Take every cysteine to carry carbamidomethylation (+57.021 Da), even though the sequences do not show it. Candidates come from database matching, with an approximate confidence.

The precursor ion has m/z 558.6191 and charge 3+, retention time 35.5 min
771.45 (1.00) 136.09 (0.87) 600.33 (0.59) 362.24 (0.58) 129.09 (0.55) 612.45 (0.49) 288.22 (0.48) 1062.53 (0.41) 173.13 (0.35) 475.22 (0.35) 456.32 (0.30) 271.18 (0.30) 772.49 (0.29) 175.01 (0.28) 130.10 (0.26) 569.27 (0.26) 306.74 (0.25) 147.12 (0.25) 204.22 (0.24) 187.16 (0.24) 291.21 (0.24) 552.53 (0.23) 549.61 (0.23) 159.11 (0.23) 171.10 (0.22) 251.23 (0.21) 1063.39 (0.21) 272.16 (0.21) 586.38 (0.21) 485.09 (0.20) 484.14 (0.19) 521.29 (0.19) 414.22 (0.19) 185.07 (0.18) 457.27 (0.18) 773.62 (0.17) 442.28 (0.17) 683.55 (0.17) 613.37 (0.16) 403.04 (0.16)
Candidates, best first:
#1 MRPALSDYQHLASGK - 0.99
Monoisotopic mass: 1672.8355 Da | Explained intensity: 67% | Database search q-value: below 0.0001 | Organism: Mycolicibacterium smegmatis | Measured neutral mass: 1672.835 Da | Order not shown by the fragments: M1-R2, P3-A4, S6-D7, Y8-Q9
Fragment annotation:
147.12: y1
204.22: y2
291.21: y3
362.24: y4
475.22: y5
612.45: y6
306.74: y6²⁺
288.22: b2
456.32: b4
569.27: b5
771.45: b7
1062.53: b9
600.33: b10²⁺
129.09: y1-H2O
187.16: y2-NH3
271.18: b2-NH3
683.55: b12-H2O²⁺
136.09: imm Y
613.37: y6+i
772.49: b7+i
1063.39: b9+i

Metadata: The analysed material came from Mycolicibacterium smegmatis. The sample: material: whole cells; medium: Middlebrook 7H9; time: mid-exponential phase (OD600 0.8); genotype: wild type. The digest was prepared with trypsin. Mass spectrometer: Orbitrap Fusion. Fragment masses are of low resolution, good to about 0.5 m/z.